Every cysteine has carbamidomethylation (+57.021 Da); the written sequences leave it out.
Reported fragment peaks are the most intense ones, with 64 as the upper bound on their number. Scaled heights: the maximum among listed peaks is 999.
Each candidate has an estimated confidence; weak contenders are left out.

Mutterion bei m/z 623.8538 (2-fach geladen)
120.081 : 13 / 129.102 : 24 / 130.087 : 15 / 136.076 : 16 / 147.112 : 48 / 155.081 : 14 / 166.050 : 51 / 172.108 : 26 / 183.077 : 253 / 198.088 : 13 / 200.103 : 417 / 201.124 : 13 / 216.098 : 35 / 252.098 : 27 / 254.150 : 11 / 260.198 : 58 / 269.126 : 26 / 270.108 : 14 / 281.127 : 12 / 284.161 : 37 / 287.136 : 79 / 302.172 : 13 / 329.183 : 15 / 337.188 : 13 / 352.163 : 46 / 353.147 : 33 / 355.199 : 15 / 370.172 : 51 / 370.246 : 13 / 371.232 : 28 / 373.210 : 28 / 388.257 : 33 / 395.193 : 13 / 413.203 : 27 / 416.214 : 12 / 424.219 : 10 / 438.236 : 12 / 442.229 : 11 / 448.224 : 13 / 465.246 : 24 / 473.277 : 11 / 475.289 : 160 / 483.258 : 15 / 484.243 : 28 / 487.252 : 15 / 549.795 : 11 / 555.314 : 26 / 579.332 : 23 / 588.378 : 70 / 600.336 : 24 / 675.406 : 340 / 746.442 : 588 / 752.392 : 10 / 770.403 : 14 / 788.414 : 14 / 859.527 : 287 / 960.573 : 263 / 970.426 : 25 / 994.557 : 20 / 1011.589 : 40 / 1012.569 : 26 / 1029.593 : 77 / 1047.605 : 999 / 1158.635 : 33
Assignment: AQSTLASLSQIK, probability 99%
Molecular formula: C53H95N15O19; Error: +0.1 ppm; Explained intensity: 87%; Taxon: Trichoplusia ni
Peak identities: 147.112 -> y1+; 260.198 -> y2+; 388.257 -> y3+; 475.289 -> y4+; 588.378 -> y5+; 675.406 -> y6+; 746.442 -> y7+; 859.527 -> y8+; 960.573 -> y9+; 1047.605 -> y10+; 200.103 -> b2+; 287.136 -> b3+; 129.102 -> y1-H2O+; 130.087 -> y1-NH3+; 370.246 -> y3-H2O+; 371.232 -> y3-NH3+; 1029.593 -> y10-H2O+; 1158.635 -> y11-NH3+; 579.332 -> y11-H2O++; 183.077 -> b2-NH3+; 269.126 -> b3-H2O+; 270.108 -> b3-NH3+; 370.172 -> b4-H2O+; 483.258 -> b5-H2O+; 484.243 -> b5-NH3+; 172.108 -> a2+; 198.088 -> int. QS-H2O; 201.124 -> int. SL; 216.098 -> int. QS; 284.161 -> int. STL-H2O; 302.172 -> int. STL; 329.183 -> int. LSQ; 373.210 -> int. STLA; 416.214 -> int. SLSQ

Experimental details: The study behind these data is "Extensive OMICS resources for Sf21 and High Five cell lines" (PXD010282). The study's record names Spodoptera frugiperda and Trichoplusia ni. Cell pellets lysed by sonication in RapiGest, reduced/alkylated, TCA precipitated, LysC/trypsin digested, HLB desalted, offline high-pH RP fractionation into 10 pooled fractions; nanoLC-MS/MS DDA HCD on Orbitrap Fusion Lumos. Conditions of this sample: strain: High Five; material: cells; extract: tryptic peptides, high pH reversed-phase prefractionated; method: MaxQuant Andromeda peak list, HCD FTMS. For digestion, trypsin was used. Fragment m/z values are singly charged equivalents where a charge could be assigned, and as recorded otherwise.